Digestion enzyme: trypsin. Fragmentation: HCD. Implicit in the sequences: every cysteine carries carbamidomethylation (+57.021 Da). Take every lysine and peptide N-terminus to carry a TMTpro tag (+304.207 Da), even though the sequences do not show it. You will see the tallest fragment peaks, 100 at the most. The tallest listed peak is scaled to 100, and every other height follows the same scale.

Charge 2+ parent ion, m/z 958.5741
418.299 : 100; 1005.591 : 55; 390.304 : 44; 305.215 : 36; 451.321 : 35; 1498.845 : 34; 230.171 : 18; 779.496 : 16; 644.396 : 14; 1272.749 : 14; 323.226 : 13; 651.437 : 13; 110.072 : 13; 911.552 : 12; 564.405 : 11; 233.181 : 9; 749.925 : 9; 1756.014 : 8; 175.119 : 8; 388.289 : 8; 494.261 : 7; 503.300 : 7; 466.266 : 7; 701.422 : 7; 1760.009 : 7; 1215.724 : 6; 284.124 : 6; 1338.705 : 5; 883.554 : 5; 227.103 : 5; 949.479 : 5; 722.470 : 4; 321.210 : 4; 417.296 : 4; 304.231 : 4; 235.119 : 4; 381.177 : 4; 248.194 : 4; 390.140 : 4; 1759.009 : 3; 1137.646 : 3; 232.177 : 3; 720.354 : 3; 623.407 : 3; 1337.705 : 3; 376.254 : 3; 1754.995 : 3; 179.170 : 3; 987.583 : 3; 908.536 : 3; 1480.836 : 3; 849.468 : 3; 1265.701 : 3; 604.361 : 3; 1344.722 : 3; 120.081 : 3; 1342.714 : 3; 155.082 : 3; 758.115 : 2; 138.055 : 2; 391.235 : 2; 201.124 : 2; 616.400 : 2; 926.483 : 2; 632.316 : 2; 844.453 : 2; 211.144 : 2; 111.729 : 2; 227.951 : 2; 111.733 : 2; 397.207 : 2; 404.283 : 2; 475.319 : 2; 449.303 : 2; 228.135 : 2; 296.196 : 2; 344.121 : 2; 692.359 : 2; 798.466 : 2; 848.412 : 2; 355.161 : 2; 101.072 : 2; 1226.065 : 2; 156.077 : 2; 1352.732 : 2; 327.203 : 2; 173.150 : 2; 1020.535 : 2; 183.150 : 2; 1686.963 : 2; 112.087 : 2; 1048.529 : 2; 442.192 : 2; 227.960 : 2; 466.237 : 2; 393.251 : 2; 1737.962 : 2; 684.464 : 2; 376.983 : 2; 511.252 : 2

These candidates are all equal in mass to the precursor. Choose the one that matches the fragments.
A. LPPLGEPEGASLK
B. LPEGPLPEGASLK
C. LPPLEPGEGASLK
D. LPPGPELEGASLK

B - LPEGPLPEGASLK. Matched fragment ions of the b and y series: 15 for A, 20 for B, 12 for C and 12 for D.

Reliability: very strong, 99%
Ions assigned: {"b(1)": 418.299, "y(7)": 1005.591, "a(1)": 390.304, "whole tag": 305.215, "y(1)": 451.321, "y(12)": 1498.845, "y(5)": 779.496, "b(3)": 644.396, "y(10)": 1272.749, "y(3)": 651.437, "b(6)": 911.552, "y(2)": 564.405, "y(12)^2+": 749.925, "internal PEGPL": 494.261, "y(7)^2+": 503.300, "b(4)": 701.422, "y(9)": 1215.724, "internal PEG": 284.124, "a(6)": 883.554, "internal PE": 227.103, "y(4)": 722.470, "internal PEGP": 381.177, "b(8)": 1137.646, "y(7)-H2O": 987.583, "y(6)": 908.536, "y(12)-H2O": 1480.836, "b(10)": 1265.701, "internal GP": 155.082, "internal SL": 201.124, "a(3)": 616.400, "internal PL": 211.144, "internal EGPL": 397.207, "b(5)": 798.466, "internal PEGA": 355.161, "b(11)": 1352.732, "internal PL-CO": 183.150, "internal PEGAS": 442.192}